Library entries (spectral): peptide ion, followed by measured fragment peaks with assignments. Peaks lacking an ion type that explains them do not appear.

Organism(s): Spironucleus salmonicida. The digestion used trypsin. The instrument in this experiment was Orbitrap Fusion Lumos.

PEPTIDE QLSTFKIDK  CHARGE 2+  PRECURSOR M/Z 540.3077
• 120.080 (9) <F immonium>
• 129.102 (31) <y1-18>
• 130.086 (12) <y1-17>
• 147.112 (10) <y1>
• 214.153 (18) <a2>
• 224.138 (9) <b2-18>
• 242.149 (11) <b2>
• 262.138 (34) <y2>
• 276.169 (10) <internal-FK>
• 357.211 (8) <y3-18>
• 375.222 (33) <y3>
• 503.316 (13) <y4>
• 504.278 (10) <internal-FKID>
• 531.299 (57) <prec-18^2>
• 531.794 (100) <prec-17^2>
• 650.384 (39) <y5>
• 687.379 (10) <b6-18>
• 751.428 (11) <y6>
• 820.451 (12) <y7-18>
• 838.462 (100) <y7>
• 915.488 (12) <b8-18>
• 916.478 (39) <b8-17>
Estimated confidence: 0.99

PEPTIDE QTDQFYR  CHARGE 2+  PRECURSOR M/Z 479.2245
• 136.075 (21) <Y immonium>
• 158.092 (6) <y1-17>
• 175.118 (32) <y1>
• 212.103 (4) <b2-18>
• 213.086 (5) <b2-17>
• 244.092 (13) <internal-DQ>
• 321.154 (6) <y2-17>
• 327.128 (12) <b3-18>
• 328.112 (10) <b3-17>
• 338.181 (55) <y2>
• 345.139 (14) <b3>
• 356.158 (4) <y5-17^2>
• 470.219 (100) <prec-18^2>
• 485.250 (62) <y3>
• 596.280 (52) <y4-17>
• 602.256 (11) <b5-18>
• 613.307 (50) <y4>
• 711.308 (6) <y5-17>
• 728.334 (57) <y5>
• 829.380 (23) <y6>
Estimated confidence: 0.99

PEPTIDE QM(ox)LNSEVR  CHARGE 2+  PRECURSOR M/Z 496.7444
• 175.119 (20) <y1>
• 259.074 (28) <b2-17>
• 487.738 (68) <prec-18^2>
• 490.261 (34) <y4>
• 587.279 (26) <y5-17>
• 604.306 (25) <y5>
• 717.388 (100) <y6>
Estimated confidence: 0.99

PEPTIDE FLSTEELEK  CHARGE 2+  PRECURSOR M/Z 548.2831
• 120.080 (25) <F immonium>
• 233.164 (46) <a2>
• 258.144 (4) <y2-18>
• 276.154 (5) <y2>
• 518.280 (5) <y4>
• 835.401 (100) <y7>
• 948.487 (8) <y8>
Estimated confidence: 0.98

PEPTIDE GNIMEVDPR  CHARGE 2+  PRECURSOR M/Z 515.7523
• 155.045 (4) <b2-17>
• 172.071 (21) <b2>
• 175.119 (7) <y1>
• 255.145 (4) <y2-17>
• 257.160 (5) <a3>
• 261.090 (3) <internal-ME>
• 268.128 (2) <b3-17>
• 272.171 (100) <y2>
• 285.155 (9) <b3>
• 486.265 (3) <y4>
• 615.308 (15) <y5>
• 746.348 (22) <y6>
• 859.434 (4) <y7>
Estimated confidence: 0.99